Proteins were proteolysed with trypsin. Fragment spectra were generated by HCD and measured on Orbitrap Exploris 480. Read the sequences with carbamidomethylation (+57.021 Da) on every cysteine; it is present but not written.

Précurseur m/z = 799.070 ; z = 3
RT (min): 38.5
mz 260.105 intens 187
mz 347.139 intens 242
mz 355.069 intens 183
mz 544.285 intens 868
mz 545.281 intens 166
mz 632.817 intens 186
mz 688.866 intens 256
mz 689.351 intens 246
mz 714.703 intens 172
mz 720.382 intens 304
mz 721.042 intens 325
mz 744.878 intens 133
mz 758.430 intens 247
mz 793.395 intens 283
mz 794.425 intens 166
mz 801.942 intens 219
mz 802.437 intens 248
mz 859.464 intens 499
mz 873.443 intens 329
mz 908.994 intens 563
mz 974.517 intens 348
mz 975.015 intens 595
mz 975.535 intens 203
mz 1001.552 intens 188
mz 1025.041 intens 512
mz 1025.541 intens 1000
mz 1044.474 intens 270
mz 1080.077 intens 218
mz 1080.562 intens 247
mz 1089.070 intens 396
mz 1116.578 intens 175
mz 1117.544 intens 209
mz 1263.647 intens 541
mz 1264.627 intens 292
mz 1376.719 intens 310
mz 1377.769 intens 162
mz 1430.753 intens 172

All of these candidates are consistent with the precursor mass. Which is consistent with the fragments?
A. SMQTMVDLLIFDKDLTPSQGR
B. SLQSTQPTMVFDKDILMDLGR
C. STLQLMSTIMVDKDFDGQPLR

Option A, SMQTMVDLLIFDKDLTPSQGR. A count of matched b and y ions gives 15 for A, 0 for B and 1 for C.

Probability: 0.99
Annotated peaks: 260.105 -> MQ internal | 347.139 -> b3+ | 544.285 -> y5+ | 688.866 -> y12++ | 758.430 -> y7+ | 793.395 -> p-NH3+++ | 801.942 -> y14++ | 802.437 -> y14++ isotope | 859.464 -> y15++ | 873.443 -> y8+ | 908.994 -> y16++ | 974.517 -> y17++ | 975.015 -> y17++ isotope | 1001.552 -> y9+ | 1025.041 -> y18++ | 1025.541 -> y18++ isotope | 1080.077 -> y19-H2O++ | 1080.562 -> y19-NH3++ | 1089.070 -> y19++ | 1116.578 -> y10+ | 1263.647 -> y11+ | 1376.719 -> y12+